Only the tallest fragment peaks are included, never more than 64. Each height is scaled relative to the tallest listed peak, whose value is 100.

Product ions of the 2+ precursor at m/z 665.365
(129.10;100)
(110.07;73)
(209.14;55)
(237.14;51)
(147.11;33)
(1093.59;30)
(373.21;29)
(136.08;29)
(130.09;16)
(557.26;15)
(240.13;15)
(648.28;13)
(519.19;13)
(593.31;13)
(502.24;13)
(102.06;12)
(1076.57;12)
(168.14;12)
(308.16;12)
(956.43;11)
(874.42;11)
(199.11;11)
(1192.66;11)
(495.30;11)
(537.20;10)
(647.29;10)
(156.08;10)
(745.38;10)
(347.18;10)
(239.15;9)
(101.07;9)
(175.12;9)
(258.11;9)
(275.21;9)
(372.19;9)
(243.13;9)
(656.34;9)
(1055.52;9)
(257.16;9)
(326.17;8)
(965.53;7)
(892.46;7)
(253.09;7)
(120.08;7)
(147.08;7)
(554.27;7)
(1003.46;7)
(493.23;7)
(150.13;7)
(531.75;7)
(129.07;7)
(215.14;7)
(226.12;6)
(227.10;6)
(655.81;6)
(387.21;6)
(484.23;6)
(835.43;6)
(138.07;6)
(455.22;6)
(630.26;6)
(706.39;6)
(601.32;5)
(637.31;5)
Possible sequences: {"HVQEVLEGYKK": "almost certain"}
Modifications: none | Calculated mass: 1328.7089 Da | Observed mass: 1328.715 Da | Order taken from the database: E4-V5
Labelled peaks: y1-H2O (129.10), immonium H (110.07), a2 (209.14), b2 (237.14), y1 (147.11), y9 (1093.59), immonium Y (136.08), y1-NH3 (130.09), b5 (593.31), immonium E (102.06), y9-NH3 (1076.57), y10 (1192.66), y4 (495.30), b3-H2O (347.18), immonium Q (101.07), int. QE (258.11), y2 (275.21), int. LE (243.13), b9 (1055.52), y8 (965.53), b8 (892.46), int. LE-CO (215.14), b7 (835.43), b6 (706.39)

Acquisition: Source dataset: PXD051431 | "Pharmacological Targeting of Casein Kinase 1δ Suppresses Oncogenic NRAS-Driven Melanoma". The sample was taken from Homo sapiens. The study asks how oncogenic NRAS Q61 mutants are stabilised in melanoma and identifies CK1δ and the deubiquitinase USP46 as regulators. Tandem affinity purification coupled to mass spectrometry was used to find interactors of FLAG-S-tagged NRAS Q61R and USP46, compared with an empty vector control, in melanoma cells. Experimental condition: strain: SK-MEL-103; material: cells; treatment: bait: FLAG-S-NRAS Q61R; extract: tandem affinity purification (anti-FLAG then S-protein). Protease for the digest: trypsin. Fragmentation by HCD; spectra measured on Q Exactive.